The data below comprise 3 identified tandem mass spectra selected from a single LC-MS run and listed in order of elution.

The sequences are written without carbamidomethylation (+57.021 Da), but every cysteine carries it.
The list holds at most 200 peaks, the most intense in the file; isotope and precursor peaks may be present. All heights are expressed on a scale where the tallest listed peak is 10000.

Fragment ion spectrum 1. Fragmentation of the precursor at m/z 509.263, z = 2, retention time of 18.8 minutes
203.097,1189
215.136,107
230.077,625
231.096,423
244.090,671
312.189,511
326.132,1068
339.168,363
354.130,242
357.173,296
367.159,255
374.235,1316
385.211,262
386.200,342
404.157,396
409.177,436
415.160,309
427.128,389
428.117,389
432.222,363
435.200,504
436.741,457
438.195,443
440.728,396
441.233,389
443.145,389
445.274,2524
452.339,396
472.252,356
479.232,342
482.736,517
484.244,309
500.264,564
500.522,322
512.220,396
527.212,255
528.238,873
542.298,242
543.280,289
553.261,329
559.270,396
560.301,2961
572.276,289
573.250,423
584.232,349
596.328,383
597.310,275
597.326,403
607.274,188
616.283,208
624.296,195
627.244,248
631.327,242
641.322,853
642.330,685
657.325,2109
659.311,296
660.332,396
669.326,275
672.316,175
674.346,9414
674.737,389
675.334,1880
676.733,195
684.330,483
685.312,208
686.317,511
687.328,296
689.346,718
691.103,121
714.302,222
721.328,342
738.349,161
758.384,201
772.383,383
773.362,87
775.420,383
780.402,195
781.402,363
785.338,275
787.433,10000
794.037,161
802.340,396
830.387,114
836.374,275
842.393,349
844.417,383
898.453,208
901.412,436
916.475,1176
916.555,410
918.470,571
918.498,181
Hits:
#1 TEINDANLK (99%)
Ion assignments: y(3) at 374.235; y(4) at 445.274; y(5) at 560.301; y(6) at 674.346; y(7) at 787.433; y(8) at 916.475; b(2) at 231.096; b(5) at 573.250; y(5)-18 at 542.298; y(5)-17 at 543.280; y(6)-17 at 657.325; y(7)-18(2+) at 385.211; y(8)-18 at 898.453; prec-18(2+) at 500.264; internal ND at 230.077; internal EIN at 357.173

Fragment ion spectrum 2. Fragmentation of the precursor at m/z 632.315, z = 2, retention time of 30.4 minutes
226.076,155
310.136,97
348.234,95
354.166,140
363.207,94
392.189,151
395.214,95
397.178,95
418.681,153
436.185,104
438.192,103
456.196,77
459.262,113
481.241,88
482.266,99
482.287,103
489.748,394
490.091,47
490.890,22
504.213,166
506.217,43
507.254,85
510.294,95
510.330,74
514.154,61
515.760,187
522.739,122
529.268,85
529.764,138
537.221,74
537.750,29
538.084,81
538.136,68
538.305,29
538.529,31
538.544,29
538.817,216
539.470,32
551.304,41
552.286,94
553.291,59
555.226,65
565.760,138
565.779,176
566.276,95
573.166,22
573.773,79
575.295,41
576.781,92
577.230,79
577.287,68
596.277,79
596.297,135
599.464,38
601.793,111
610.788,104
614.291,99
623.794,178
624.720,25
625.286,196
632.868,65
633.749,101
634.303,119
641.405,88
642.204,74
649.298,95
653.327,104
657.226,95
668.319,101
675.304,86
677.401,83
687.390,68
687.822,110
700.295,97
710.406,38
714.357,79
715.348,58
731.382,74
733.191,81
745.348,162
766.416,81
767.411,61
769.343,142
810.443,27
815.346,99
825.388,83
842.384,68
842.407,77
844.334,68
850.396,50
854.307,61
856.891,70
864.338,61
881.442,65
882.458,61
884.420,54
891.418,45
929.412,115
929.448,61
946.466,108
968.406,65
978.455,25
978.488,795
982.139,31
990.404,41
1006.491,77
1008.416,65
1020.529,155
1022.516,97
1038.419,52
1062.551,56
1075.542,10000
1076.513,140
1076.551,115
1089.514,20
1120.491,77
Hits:
#1 TSPPDLGAYQSK (90%)
Ion assignments: y(5) at 596.297; y(6) at 653.327; y(7) at 766.416; y(8) at 881.442; y(9) at 978.488; y(9)(2+) at 489.748; y(10) at 1075.542; b(7) at 668.319; y(4)-18 at 507.254; y(9)-17(2+) at 481.241; y(10)-18(2+) at 529.268; y(10)-17(2+) at 529.764; b(9)-18 at 884.420; prec-17(2+) at 623.794; y(10) isotope at 1076.551

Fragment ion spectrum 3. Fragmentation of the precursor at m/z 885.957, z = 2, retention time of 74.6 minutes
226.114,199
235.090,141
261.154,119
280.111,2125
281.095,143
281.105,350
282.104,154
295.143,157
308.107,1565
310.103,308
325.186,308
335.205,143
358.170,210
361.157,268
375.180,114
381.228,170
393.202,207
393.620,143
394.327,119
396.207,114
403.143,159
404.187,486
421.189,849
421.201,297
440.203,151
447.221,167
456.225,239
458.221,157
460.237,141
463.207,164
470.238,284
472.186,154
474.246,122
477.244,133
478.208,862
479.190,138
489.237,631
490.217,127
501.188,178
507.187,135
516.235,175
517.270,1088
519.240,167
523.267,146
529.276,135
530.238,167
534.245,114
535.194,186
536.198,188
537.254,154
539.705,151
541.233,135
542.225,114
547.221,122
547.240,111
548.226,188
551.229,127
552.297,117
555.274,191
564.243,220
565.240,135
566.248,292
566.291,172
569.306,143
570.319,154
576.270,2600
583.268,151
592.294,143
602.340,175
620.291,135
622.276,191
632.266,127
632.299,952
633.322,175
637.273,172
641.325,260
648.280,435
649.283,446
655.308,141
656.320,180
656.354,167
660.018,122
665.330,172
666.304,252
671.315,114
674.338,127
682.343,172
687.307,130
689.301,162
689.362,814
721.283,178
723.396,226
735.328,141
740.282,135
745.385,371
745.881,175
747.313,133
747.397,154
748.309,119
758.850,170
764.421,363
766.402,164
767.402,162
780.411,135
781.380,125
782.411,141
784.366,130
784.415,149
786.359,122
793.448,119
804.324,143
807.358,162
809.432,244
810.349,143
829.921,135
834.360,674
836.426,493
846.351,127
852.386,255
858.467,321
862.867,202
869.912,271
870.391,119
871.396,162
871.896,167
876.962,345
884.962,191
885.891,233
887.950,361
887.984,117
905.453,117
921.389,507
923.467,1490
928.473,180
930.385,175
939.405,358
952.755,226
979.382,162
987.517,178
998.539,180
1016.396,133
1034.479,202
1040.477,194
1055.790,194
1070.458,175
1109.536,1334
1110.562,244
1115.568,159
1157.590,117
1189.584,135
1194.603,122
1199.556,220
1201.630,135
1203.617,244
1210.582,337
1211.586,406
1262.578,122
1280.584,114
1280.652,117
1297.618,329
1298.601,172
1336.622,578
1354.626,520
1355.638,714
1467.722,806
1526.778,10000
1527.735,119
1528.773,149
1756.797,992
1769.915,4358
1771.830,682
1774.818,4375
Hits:
#1 MIPQVSQEIIDLGDGR (99%)
Ion assignments: y(4) at 404.187; y(5) at 517.270; y(6) at 632.299; y(7) at 745.385; y(8) at 858.467; y(9) at 987.517; y(10) at 1115.568; y(14) at 1526.778; b(4) at 470.238; b(5) at 569.306; b(6) at 656.354; b(7) at 784.415; b(7)-18 at 766.402; prec-18(2+) at 876.962; internal PQV at 325.186; internal SQEI at 458.221; b(7)-18 isotope at 767.402

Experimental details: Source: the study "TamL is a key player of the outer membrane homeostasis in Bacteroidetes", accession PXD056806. The sample comes from Flavobacterium johnsoniae. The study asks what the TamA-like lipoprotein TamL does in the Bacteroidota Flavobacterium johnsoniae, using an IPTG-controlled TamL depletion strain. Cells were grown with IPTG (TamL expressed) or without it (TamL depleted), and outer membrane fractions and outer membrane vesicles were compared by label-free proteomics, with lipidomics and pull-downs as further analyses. Conditions of this sample: medium: CYE medium. For digestion, trypsin was used. Instrument of acquisition: timsTOF Pro.